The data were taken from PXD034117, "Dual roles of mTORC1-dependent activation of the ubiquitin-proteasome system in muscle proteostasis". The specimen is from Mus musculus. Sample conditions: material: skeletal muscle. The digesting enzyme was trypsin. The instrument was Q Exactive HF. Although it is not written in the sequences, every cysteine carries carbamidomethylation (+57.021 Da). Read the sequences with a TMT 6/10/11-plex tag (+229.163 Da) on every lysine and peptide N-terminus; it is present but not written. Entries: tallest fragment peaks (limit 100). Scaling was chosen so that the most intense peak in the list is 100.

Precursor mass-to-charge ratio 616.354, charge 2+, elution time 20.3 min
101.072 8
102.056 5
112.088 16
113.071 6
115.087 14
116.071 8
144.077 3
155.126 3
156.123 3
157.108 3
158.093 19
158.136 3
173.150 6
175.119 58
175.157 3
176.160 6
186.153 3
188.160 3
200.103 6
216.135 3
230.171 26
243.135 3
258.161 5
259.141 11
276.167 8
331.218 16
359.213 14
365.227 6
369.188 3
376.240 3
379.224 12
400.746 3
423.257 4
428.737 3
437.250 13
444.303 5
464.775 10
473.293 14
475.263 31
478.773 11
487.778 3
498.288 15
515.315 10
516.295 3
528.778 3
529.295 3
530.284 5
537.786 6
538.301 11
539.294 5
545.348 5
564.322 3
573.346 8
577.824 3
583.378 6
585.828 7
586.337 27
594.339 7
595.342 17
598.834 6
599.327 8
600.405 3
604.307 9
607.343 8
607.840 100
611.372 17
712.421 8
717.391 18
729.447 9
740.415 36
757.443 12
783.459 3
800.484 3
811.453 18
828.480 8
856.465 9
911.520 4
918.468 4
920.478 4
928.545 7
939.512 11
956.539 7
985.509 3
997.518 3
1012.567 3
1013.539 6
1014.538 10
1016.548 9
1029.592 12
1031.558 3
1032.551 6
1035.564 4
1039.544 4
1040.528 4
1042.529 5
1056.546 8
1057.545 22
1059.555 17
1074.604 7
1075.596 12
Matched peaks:
y1	175.119
y2	276.167
y4	475.263
y5	604.307
y6	717.391
y7 2+	437.250
b1	359.213
b2	515.315
b4	757.443
b4 2+	379.224
b5	828.480
b6	956.539
b6 2+	478.773
b7 2+	529.295
y1-H2O	157.108
y1-NH3	158.093
y2-NH3	259.141
y7-NH3	856.465
y7-NH3 2+	428.737
b2-NH3	498.288
b3-NH3	611.372
b4-NH3	740.415
b5-NH3	811.453
b6-NH3	939.512
a1	331.218
a3	600.405
a4	729.447
a5	800.484
a6	928.545
p-H2O 2+	607.343
p-NH3 2+	607.840
internal-AQ	200.103
internal-LE	243.135
Imm-Q	101.072
Imm-E	102.056
Imm-R-NH3	112.088
whole tag	230.171
Putative peptide: ERLEAQTR
How sure: firm
Other contenders: none
PTMs: only the fixed ones
Chemical formula: C48[13C]4H91N16[15N]O17
Calculated monoisotopic mass: 1230.6883 Da
Bond coverage: 7 of 7
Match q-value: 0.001